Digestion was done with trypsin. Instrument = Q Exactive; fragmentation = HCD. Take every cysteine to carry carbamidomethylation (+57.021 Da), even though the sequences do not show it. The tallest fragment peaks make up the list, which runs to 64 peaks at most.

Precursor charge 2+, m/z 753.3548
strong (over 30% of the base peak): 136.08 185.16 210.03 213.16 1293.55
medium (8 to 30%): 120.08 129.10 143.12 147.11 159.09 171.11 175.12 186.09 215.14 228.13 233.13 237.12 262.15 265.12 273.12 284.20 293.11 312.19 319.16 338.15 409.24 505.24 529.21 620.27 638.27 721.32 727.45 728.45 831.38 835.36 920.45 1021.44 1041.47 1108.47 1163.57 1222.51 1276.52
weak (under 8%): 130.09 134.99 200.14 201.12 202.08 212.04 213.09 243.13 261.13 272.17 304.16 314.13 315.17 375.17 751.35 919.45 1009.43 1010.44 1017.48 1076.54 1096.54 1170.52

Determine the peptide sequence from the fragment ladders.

Taking the precursor at m/z 753.3548 with its charge of 2+, we get a neutral mass of 1504.695 Da.

The y ladder begins at 19.018 (water plus a proton) and is read from the C-terminus:
y1 147.11: +128.09 = K
y3 319.16: +172.05 = a gap that fits D + G (order open)
y4 505.24: +186.08 = W
y5 620.27: +115.03 = D
y6 721.32: +101.05 = T
y7 835.36: +114.04 = N
y8 1021.44: +186.08 = W
y9 1108.47: +87.03 = S
y10 1222.51: +114.04 = N
y11 1293.55: +71.04 = A
Taking the last y ion from MH+ leaves 212.15 = a gap that fits L/I + V (order open)

In the b series, reading runs from the N-terminus and begins at a proton (1.007):
b2 213.16: +212.15 = a gap that fits L/I + V (order open)
b3 284.20: +71.04 = A

These singly charged ions give only part of the sequence: {212.15}ANSWNTDW{172.05}K.

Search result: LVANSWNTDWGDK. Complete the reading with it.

212.15 Da is LV, whose residues add up to 212.152.
172.05 Da is GD, whose residues add up to 172.048.
Whole peptide: calculated 1504.695 Da, measured 1504.695.

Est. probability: 99%
Annotated peaks: 129.10 (y1-H2O) | 130.09 (y1-NH3) | 143.12 (int VA-CO) | 147.11 (y1) | 159.09 (imm(W)) | 171.11 (int VA) | 185.16 (a2) | 186.09 (int AN) | 202.08 (int NS) | 213.16 (b2) | 273.12 (int ANS) | 284.20 (b3) | 319.16 (y3) | 505.24 (y4) | 620.27 (y5) | 721.32 (y6) | 835.36 (y7) | 1021.44 (y8) | 1108.47 (y9) | 1170.52 (b10-NH3) | 1222.51 (y10) | 1276.52 (y11-NH3) | 1293.55 (y11)